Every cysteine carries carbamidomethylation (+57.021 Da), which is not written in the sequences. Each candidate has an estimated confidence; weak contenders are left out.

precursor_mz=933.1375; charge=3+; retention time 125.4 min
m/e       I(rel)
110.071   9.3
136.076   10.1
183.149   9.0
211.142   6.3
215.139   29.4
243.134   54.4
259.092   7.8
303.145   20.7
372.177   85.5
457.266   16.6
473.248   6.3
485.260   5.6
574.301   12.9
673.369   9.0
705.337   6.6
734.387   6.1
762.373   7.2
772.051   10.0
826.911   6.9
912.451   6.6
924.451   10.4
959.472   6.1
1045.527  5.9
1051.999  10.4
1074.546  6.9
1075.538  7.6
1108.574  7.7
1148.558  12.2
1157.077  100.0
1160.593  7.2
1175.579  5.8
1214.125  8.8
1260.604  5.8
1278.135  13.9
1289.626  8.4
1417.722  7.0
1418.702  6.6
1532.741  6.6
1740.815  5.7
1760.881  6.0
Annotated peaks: 303.145 (y2+ +HF), 473.248 (y4+ +VA), 574.301 (y5+ +T), 673.369 (y6+ +V), 1160.593 (y10+), 1289.626 (y11+ +E), 1417.722 (y12+ +K), 1532.741 (y13+ +D), 1760.881 (y15+ +DI), 1051.999 (y18++ +DQV), 1157.077 (y20++ +PL), 1278.135 (y22++ +EI), 243.134 (b2+ +IE), 372.177 (b3+ +E), 485.260 (b4+ +I), 1148.558 (y20-NH3++), 215.139 (a2+), 457.266 (a4+), 183.149 (IP-CO internal), 211.142 (IP internal), 259.092 (EE internal), 110.071 (immonium H)
Sequence: IEEIPLDQVDIDKENEMLVTVAHF
Confidence: 99%
PTMs: none; Monoisotopic mass: 2796.3892 Da; Mass error: +0.5 ppm; Matched intensity: 77%; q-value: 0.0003; Protein match: Ubiquitin carboxyl-terminal hydrolase 7 (USP7, Q93009)

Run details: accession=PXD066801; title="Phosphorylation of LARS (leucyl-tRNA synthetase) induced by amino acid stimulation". Organism(s): Homo sapiens. The study asks which post-translational modifications leucyl-tRNA synthetase (LARS) acquires when cells are stimulated with amino acids, linked to its lysosomal, mTORC1-activating role. FLAG-tagged LARS expressed in HEK293T cells was affinity-purified after 24 h amino acid starvation or after 1 h amino acid restimulation, and the LARS gel band was analysed for phosphorylation. Experimental condition: strain: HEK293T; material: cells; genotype: overexpression of FLAG-tagged LARS; extract: anti-FLAG affinity purification, in-gel digest of LARS band. Enzyme used for proteolysis: trypsin. The data come from Orbitrap Eclipse.